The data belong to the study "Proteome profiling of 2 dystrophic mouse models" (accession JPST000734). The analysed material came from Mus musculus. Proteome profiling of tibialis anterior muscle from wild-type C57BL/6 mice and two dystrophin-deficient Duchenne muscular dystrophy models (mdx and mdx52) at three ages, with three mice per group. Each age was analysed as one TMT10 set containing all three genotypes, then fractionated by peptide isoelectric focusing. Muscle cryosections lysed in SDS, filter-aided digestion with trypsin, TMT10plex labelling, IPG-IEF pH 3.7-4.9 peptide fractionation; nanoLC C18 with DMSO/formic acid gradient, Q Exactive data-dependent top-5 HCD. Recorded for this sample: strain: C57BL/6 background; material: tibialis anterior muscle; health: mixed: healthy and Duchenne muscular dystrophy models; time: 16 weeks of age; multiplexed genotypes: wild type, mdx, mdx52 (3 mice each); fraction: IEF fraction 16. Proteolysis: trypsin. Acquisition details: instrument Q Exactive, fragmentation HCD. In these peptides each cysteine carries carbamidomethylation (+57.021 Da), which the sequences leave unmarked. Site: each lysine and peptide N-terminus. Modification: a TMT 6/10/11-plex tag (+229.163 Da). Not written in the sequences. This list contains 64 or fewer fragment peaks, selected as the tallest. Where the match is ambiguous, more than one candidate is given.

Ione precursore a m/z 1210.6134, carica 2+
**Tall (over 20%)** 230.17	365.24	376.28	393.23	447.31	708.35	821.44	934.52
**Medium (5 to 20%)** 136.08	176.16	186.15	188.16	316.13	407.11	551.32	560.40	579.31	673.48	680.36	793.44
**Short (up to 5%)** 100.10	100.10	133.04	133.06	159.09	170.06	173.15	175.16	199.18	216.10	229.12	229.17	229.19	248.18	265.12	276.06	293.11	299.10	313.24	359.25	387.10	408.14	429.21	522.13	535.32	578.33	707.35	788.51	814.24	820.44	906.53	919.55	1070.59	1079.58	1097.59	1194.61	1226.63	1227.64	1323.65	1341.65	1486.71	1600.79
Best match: YWELIYEDCMDLIAK (almost certain, 99%)
Monoisotopic mass: 2419.2209 Da | Precursor mass error: -3.6 ppm | Matched intensity: 90% | Bonds covered: 14 of 14 | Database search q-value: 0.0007 | Protein's organism: Mus musculus
Ions assigned: {"whole tag": 230.17, "b3": 708.35, "b1": 393.23, "y2": 447.31, "b4": 821.44, "y1": 376.28, "a1": 365.24, "b5": 934.52, "b2": 579.31, "y4": 673.48, "a3": 680.36, "y3": 560.40, "a2": 551.32, "Y immonium": 136.08, "a4": 793.44, "internal WE": 316.13, "internal DCM": 407.11, "y7": 1079.58, "internal DC": 276.06, "y5": 788.51, "a5": 906.53, "y10": 1486.71, "b6": 1097.59, "W immonium": 159.09, "internal YED": 408.14, "internal DCMD": 522.13, "internal YE": 293.11, "internal WEL": 429.21, "b8": 1341.65, "y9": 1323.65, "y8": 1194.61, "C(cam) immonium": 133.04, "b7+i": 1227.64, "y6": 919.55, "y1-NH3": 359.25, "b7": 1226.63, "internal YE-CO": 265.12, "internal DL": 229.12}